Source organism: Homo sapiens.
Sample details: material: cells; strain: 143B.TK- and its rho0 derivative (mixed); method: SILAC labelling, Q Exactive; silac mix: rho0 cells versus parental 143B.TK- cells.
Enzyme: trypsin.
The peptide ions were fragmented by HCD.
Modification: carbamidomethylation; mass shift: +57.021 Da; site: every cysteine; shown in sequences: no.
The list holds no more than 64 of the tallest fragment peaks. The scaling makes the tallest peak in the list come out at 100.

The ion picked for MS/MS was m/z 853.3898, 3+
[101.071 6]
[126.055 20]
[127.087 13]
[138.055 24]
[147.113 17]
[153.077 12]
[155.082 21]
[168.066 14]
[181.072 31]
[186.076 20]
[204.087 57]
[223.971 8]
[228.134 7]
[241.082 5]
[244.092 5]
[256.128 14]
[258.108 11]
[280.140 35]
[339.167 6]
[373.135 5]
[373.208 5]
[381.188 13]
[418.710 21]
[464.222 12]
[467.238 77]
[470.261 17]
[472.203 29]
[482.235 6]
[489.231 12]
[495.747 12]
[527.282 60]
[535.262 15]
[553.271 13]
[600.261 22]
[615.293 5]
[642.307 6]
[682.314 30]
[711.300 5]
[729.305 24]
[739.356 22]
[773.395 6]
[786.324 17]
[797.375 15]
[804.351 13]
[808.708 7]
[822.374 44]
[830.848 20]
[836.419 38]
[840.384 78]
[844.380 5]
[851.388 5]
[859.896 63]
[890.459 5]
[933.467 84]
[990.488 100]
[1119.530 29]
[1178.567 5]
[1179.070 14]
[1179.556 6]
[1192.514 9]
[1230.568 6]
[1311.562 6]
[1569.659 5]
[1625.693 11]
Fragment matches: 147.113 = y1 +K; 373.208 = y3 +PE; 470.261 = y4 +P; 527.282 = y5 +G; 642.307 = y6 +D; 739.356 = y7 +P; 836.419 = y8 +P; 418.710 = y8++; 933.467 = y9 +P; 467.238 = y9++; 990.488 = y10 +G; 495.747 = y10++; 1119.530 = y11 +E; 859.896 = y17++; 181.072 = b1 +(carb)-H; 280.140 = b2 +V; 381.188 = b3 +T; 482.235 = b4 +T; 553.271 = b5 +A; 682.314 = b6 +E; 840.384 = b8 +GT; 1625.693 = b16; 1230.568 = y12-NH3; 615.293 = y12-H2O++; 851.388 = y17-NH3++; 464.222 = b4-H2O; 535.262 = b5-H2O; 822.374 = b8-H2O; 804.351 = b16-H2O++; 153.077 = a1; 127.087 = PG-CO internal; 155.082 = PG internal; 244.092 = DQ internal; 256.128 = GTP internal; 258.108 = QE internal; 373.135 = DQE internal; 472.203 = PGTTD internal; 600.261 = PGTTDQ internal; 101.071 = Imm-Q
Rank 1: (carb)-HVTTAEGTPGTTDQEGPPPDGPPEK
Conf.: confident
PTMs: carbamylation on the N-terminus
Explained intensity: 76%
Backbone bonds with an ion: 17 of 24
Protein match: AT-rich interactive domain-containing protein 1A (ARID1A, O14497)
Taxon: Homo sapiens
Measured neutral mass: 2557.148 Da
Order not shown by the fragments: G7-T8, P9-Q14, P23-E24